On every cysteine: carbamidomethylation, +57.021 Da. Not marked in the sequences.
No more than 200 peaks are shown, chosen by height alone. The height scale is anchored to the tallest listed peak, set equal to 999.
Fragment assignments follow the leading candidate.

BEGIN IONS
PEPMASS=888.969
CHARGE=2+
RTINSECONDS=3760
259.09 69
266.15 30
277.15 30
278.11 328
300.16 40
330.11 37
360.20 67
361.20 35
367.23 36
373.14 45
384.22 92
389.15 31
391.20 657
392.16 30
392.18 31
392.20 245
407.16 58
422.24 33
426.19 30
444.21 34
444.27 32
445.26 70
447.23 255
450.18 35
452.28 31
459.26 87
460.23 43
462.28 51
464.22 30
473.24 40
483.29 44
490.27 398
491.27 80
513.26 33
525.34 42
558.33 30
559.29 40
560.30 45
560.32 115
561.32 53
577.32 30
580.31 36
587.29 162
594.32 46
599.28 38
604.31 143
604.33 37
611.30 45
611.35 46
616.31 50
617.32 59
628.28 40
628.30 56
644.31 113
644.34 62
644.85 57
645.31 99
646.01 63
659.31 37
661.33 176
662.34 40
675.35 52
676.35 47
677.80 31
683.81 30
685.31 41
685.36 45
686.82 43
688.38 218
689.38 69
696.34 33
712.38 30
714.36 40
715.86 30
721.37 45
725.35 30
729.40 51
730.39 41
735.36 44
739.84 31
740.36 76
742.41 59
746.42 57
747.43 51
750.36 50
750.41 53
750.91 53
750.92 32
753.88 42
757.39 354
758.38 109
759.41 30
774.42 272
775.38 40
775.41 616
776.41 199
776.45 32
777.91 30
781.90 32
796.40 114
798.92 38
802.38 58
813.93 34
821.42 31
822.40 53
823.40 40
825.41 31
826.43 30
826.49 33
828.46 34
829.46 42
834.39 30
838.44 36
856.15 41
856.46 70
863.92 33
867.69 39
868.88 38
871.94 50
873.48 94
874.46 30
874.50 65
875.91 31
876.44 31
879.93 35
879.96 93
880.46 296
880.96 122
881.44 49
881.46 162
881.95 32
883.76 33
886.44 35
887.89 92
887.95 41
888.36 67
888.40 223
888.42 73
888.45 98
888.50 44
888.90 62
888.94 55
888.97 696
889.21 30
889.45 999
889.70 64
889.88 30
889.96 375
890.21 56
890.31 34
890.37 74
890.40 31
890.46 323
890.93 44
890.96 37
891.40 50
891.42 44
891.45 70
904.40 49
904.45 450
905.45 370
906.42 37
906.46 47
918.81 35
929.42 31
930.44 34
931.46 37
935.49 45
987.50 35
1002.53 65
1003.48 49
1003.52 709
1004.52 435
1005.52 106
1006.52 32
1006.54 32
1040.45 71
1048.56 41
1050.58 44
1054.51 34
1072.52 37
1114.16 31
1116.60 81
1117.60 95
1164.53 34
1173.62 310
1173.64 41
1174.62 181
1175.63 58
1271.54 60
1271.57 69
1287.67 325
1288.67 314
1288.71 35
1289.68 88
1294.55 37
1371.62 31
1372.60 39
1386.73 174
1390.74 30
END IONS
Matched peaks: 360.20 [y3 +ANR]; 447.23 [y4 +S]; 560.32 [y5 +I]; 688.38 [y6 +Q]; 775.41 [y7 +S]; 904.45 [y8 +E]; 1003.52 [y9 +V]; 1116.60 [y10 +I]; 1173.62 [y11 +G]; 1287.67 [y12 +N]; 644.34 [y12++]; 1386.73 [y13 +V]; 750.41 [y14++ +L]; 278.11 [b2 +YN]; 391.20 [b3 +L]; 490.27 [b4 +V]; 604.31 [b5 +N]; 661.33 [b6 +G]; 774.42 [b7 +I]; 873.48 [b8 +V]; 1002.53 [b9 +E]; 886.44 [y8-H2O]; 685.36 [y13-NH3++]; 798.92 [y15-NH3++]; 473.24 [b4-NH3]; 587.29 [b5-NH3]; 644.31 [b6-NH3]; 757.39 [b7-NH3]; 856.46 [b8-NH3]; 1072.52 [b10-NH3]; 746.42 [a7]; 879.96 [prec-H2O++]; 880.46 [prec-NH3++]; 888.97 [prec++]; 384.22 [int LVNG]; 444.21 [int VESQ]; 392.20 [b3 isotope]; 491.27 [b4 isotope]; 561.32 [y5 isotope]; 689.38 [y6 isotope]; 750.91 [y14++ isotope]; 758.38 [b7-NH3 isotope]; 776.41 [y7 isotope]; 880.96 [prec-NH3++ isotope]; 881.46 [prec-NH3++ 2nd isotope]; 905.45 [y8 isotope]; 1004.52 [y9 isotope]; 1005.52 [y9 2nd isotope]; 1006.52 [y9 3rd isotope]; 1117.60 [y10 isotope]; 1174.62 [y11 isotope]; 1175.63 [y11 2nd isotope]; 1288.67 [y12 isotope]; 1289.68 [y12 2nd isotope]
Candidate: YNLVNGIVESQISANR (confident, 99%)
Modified residues: none
Formula: C76H125N23O26
Measured neutral mass: 1775.923 Da

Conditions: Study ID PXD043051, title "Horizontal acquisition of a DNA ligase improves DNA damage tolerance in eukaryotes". The biological source of the sample is Adineta vaga. Conditions of this sample: material: whole animal soluble protein extract. enzyme=trypsin. These spectra were measured on timsTOF Pro.